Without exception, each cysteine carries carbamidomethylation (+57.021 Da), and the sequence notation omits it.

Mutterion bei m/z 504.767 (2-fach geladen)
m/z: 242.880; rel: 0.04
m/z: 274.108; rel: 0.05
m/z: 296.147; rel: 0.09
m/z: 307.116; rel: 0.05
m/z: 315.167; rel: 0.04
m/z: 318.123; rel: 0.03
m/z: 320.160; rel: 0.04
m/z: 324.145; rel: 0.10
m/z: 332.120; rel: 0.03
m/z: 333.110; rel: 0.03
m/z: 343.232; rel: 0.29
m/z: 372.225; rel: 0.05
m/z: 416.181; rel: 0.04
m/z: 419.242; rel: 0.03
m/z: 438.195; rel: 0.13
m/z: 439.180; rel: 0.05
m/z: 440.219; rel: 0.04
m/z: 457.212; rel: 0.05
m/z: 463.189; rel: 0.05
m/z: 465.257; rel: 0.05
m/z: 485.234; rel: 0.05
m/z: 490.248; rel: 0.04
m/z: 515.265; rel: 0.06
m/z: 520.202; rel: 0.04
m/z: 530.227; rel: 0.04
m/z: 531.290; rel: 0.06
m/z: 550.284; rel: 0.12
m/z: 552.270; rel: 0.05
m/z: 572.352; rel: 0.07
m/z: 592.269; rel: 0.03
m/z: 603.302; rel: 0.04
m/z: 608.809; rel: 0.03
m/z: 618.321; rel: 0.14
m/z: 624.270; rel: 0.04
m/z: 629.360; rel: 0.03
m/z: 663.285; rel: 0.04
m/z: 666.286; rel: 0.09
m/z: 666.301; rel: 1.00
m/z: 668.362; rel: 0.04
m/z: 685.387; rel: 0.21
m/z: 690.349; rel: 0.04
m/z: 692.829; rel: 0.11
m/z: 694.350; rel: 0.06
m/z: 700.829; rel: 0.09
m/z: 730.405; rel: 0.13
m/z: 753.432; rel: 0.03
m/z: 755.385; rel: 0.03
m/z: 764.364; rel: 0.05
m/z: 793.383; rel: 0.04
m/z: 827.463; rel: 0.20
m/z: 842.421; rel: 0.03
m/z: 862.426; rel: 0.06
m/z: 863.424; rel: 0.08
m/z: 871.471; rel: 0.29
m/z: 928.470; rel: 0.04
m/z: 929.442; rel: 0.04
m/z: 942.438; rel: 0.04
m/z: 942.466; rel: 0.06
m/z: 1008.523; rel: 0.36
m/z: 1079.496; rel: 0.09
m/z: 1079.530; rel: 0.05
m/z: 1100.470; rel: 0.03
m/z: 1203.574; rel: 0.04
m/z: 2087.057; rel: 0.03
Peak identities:
  343.232 y3
  685.387 y6
  871.471 y7
  324.145 b2
  438.195 b3
  666.301 b5
  862.426 b7
  668.362 y6-NH3
  296.147 a2
  1008.523 precursor
Match: HWNIDPVK (99%)
Formula: C47H69N13O12
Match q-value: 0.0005
Protein: Beta-1,3-glucosyltransferase (B3GLCT, Q6Y288)
Position in protein: 465-472
Protein's organism: Homo sapiens
Precursor neutral mass: 1007.519 Da
Stretches of unproven order: I4-D5, P6-V7

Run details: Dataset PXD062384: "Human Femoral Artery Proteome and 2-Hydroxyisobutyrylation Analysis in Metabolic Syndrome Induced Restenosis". Biological source: Homo sapiens. Digestion: trypsin. Instrument of acquisition: timsTOF Pro. Note that fragments of known charge are reported as if singly charged.